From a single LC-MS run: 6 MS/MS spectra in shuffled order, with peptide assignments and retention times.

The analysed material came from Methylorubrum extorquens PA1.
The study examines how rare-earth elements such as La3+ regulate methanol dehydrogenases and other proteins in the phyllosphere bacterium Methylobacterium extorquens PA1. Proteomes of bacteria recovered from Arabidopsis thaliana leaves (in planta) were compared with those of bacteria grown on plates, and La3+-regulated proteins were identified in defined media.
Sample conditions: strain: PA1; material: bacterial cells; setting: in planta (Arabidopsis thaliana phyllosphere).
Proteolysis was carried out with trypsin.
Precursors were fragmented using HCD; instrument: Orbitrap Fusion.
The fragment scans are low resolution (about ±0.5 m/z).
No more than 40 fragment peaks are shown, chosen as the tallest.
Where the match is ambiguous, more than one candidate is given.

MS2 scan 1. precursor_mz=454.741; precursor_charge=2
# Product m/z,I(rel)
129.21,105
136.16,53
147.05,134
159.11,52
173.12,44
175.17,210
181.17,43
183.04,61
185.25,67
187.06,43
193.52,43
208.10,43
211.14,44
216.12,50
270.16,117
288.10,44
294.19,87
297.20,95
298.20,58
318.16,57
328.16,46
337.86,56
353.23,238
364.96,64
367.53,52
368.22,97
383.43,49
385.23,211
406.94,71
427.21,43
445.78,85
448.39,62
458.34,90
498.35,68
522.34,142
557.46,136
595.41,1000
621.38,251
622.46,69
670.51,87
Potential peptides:
1. SSIVDLM(ox)K	0.99
Fragment matches: 129.21 [y1-H2O]; 147.05 [a2 or y1]; 175.17 [b2]; 270.16 [b3-H2O]; 288.10 [b3]; 294.19 [y2]; 445.78 [precursor-H2O++]; 522.34 [y4]; 621.38 [y5]; 622.46 [y5 13C]
Retention time: 36.5 min

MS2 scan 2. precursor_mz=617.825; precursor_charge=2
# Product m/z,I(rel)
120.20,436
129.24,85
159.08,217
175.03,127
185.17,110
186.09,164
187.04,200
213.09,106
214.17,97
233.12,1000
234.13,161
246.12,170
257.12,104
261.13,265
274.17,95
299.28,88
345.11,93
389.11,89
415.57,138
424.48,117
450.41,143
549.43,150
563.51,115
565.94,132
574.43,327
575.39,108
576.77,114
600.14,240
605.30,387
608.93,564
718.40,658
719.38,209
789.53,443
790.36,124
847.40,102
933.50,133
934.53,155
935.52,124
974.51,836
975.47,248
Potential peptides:
1. FIGQAIETEAR	0.99
Fragment matches: 175.03 [y1]; 233.12 [a2]; 246.12 [y2]; 261.13 [b2]; 450.41 [y8-H2O++]; 605.30 [y5]; 608.93 [precursor-H2O++]; 718.40 [y6]; 719.38 [y6 13C]; 789.53 [y7]; 790.36 [y7 13C]; 974.51 [y9]; 975.47 [y9 13C]
Retention time: 46.6 min

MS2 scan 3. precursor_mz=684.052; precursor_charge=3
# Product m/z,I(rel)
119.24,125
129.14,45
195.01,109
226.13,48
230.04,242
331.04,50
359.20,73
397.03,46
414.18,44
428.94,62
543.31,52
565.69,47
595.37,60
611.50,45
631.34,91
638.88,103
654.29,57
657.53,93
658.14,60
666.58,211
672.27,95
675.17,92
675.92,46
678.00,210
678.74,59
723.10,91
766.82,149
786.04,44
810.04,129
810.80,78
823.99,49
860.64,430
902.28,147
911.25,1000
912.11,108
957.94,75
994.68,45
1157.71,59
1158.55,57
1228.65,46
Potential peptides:
1. TQTTSSLAALRPVLHDAIR	0.99
Fragment matches: 230.04 [b2]; 331.04 [b3]; 359.20 [y3]; 414.18 [b4-H2O]; 565.69 [b11++]; 595.37 [y10++]; 611.50 [y5]; 631.34 [y11++]; 657.53 [y12-H2O++]; 666.58 [y12++]; 678.00 [precursor-H2O+++]; 723.10 [y13++]; 766.82 [y14++]; 810.04 [y15++]; 860.64 [y16++]; 911.25 [y17++]
Retention time: 55.1 min

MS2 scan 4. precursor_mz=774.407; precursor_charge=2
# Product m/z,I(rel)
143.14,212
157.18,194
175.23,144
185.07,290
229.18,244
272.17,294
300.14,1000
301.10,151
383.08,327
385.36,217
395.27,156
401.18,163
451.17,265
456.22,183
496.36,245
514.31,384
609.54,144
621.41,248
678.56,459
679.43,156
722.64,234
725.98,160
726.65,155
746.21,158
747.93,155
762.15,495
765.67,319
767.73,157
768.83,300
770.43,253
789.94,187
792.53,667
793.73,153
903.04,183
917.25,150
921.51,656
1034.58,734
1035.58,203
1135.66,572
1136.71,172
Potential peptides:
1. ALDLTLENGGLFER	0.99
Fragment matches: 157.18 [a2 or y1-H2O]; 175.23 [y1]; 185.07 [b2]; 272.17 [a3]; 300.14 [b3]; 385.36 [a4]; 395.27 [b4-H2O]; 451.17 [y3]; 496.36 [b5-H2O]; 514.31 [b5]; 609.54 [b6-H2O]; 621.41 [y5]; 678.56 [y6]; 679.43 [y6 13C]; 765.67 [precursor-H2O++]; 792.53 [y7]; 921.51 [y8]; 1034.58 [y9]; 1035.58 [y9 13C]; 1135.66 [y10]; 1136.71 [y10 13C]
Retention time: 81.4 min

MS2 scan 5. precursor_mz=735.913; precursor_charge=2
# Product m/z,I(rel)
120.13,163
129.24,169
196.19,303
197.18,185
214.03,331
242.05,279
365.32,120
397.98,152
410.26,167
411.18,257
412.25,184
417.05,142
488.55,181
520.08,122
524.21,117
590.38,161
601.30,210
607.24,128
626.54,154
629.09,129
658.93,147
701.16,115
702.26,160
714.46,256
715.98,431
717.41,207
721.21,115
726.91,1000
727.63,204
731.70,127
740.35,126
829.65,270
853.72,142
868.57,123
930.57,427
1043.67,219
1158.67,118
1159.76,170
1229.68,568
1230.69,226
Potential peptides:
1. QIADLTDLLALER	0.99
Fragment matches: 214.03 [a2]; 242.05 [b2]; 410.26 [b4-H2O]; 411.18 [b4-NH3]; 417.05 [y3]; 488.55 [y4]; 524.21 [b5-NH3]; 601.30 [y5]; 714.46 [y6]; 726.91 [precursor-H2O++]; 740.35 [b7-NH3]; 829.65 [y7]; 930.57 [y8]; 1043.67 [y9]; 1158.67 [y10]; 1229.68 [y11]; 1230.69 [y11 13C]
Retention time: 95.1 min

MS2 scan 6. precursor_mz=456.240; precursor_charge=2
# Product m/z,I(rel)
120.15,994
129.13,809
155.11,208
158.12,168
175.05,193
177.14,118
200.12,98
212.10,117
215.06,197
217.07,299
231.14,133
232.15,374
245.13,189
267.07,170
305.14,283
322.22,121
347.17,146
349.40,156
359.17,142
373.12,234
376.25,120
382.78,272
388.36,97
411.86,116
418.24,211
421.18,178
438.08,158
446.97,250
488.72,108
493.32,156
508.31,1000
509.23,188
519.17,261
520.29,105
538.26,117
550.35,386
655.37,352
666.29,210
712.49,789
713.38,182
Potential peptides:
1. AGAGFSVFR	0.99
Fragment matches: 120.15 [F immonium]; 129.13 [b2]; 158.12 [y1-NH3]; 175.05 [y1]; 200.12 [b3]; 305.14 [y2-NH3]; 322.22 [y2]; 421.18 [y3]; 508.31 [y4]; 509.23 [y4 13C]; 655.37 [y5]; 712.49 [y6]; 713.38 [y6 13C]
Retention time: 49.9 min